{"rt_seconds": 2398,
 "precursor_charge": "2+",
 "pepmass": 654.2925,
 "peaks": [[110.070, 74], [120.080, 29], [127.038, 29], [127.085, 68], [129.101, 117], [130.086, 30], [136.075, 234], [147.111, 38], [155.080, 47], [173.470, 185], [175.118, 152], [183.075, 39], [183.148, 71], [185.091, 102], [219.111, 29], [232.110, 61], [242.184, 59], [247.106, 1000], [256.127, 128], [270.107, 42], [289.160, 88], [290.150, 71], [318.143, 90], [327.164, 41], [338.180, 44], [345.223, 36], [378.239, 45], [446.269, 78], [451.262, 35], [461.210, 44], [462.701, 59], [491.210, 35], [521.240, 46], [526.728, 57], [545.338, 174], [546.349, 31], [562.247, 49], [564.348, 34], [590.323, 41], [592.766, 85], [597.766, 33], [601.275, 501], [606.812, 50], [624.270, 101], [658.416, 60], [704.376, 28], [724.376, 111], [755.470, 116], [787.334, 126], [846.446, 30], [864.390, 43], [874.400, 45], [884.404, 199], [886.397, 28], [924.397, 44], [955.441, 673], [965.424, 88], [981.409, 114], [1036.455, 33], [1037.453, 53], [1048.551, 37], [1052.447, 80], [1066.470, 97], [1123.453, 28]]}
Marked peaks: 175.12 -> y1 +R; 289.16 -> y3 +GG; 461.21 -> y5 +GD; 624.27 -> y6 +Y; 787.33 -> y7 +Y; 924.40 -> y8 +H; 462.70 -> y8^2; 981.41 -> y9 +G; 491.21 -> y9^2; 1052.45 -> y10 +A; 526.73 -> y10^2; 562.25 -> y11^2 +A; 597.77 -> y12^2 +A; 185.09 -> b2 +[Acetyl]-AA; 256.13 -> b3 +A; 327.16 -> b4 +A; 521.24 -> b6 +GH; 110.07 -> immonium H; 136.08 -> immonium Y
Candidate sequences:
  [Acetyl]-AAAAGHYYGDGGR (very high)
Modifications: acetylation on the N-terminus
Calculated mass: 1306.5691 Da
Precursor error: +1.1 ppm
Intensity explained: 25%
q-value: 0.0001
Source protein: Heterogeneous nuclear ribonucleoprotein L (H4Q32_002817, A0ABQ8MPS4)
Location: 2-14
Taxon: Labeo rohita

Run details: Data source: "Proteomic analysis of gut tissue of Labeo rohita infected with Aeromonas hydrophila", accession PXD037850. Source species: Labeo rohita. Experimental condition: material: intestine tissue; treatment: vehicle (PBS injection); time: 48 hours post infection. Cleaved with trypsin. Acquisition: HCD on Orbitrap Fusion.